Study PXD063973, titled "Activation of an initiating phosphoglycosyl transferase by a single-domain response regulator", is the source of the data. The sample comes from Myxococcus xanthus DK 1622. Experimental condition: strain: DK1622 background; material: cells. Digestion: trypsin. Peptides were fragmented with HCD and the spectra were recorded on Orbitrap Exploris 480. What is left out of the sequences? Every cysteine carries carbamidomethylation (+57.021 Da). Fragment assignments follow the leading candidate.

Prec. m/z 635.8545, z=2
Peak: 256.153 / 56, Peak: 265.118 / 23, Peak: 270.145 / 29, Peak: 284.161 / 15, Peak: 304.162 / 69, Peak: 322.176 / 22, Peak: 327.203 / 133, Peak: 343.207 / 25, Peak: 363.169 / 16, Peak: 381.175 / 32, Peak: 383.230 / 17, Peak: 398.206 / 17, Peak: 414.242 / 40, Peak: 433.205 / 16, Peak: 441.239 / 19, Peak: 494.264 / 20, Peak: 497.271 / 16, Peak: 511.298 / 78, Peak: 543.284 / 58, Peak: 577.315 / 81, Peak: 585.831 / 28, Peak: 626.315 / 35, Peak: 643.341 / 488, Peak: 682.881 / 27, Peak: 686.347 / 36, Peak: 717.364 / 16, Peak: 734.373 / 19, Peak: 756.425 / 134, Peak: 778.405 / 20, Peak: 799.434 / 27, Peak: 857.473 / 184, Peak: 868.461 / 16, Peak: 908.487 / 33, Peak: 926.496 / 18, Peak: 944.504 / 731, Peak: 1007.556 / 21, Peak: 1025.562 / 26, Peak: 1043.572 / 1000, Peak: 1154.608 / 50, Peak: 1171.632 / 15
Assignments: 304.162 y_2+; 433.205 y_3+; 643.341 y_5+; 322.176 y_5++; 756.425 y_6+; 857.473 y_7+; 944.504 y_8+; 1043.572 y_9+; 1171.632 y_10+; 327.203 b_3+; 626.315 y_5-NH3+; 926.496 y_8-H2O+; 1025.562 y_9-H2O+; 1154.608 y_10-NH3+; 577.315 y_10-H2O++; 497.271 b_5-H2O+
Call: VQVSTLPLEER
ID confidence: confident
Also possible: none
Modifications: none
Theoretical neutral mass: 1269.6929 Da
Explained intensity: 81%
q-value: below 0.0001
Neutral mass: 1269.694 Da
Stretches of unproven order: P7-L8, E10-R11